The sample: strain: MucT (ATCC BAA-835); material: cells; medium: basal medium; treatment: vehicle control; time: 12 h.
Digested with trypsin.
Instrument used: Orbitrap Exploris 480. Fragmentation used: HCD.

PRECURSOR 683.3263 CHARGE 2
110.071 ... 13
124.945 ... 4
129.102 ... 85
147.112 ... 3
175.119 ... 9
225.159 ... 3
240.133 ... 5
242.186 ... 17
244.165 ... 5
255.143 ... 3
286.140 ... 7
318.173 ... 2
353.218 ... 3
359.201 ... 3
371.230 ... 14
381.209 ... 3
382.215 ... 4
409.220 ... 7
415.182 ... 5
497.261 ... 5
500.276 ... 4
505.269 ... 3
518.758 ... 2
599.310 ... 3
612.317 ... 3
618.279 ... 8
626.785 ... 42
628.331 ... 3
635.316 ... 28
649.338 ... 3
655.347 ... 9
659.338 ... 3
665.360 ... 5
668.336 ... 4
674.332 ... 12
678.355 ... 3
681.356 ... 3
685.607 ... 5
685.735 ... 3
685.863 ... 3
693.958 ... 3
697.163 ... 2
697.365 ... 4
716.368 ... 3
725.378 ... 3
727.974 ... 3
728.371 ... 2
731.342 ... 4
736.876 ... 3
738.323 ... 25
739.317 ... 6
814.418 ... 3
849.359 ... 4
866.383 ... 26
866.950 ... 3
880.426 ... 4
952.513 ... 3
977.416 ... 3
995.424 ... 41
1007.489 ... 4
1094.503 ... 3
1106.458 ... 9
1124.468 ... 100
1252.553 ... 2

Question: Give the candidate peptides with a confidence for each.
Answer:
  LKEEQCPEAYR, probability 99%

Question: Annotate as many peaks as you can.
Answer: 175.119 [y_1], 225.159 [b_2-NH3], 242.186 [b_2], 353.218 [b_3-H2O], 371.230 [b_3], 409.220 [y_3], 500.276 [b_4], 626.785 [y_10++], 628.331 [b_5], 635.316 [y_5], 731.342 [b_6], 738.323 [y_6], 849.359 [y_7-NH3], 866.383 [y_7], 977.416 [y_8-H2O], 995.424 [y_8], 1106.458 [y_9-H2O], 1124.468 [y_9], 1252.553 [y_10]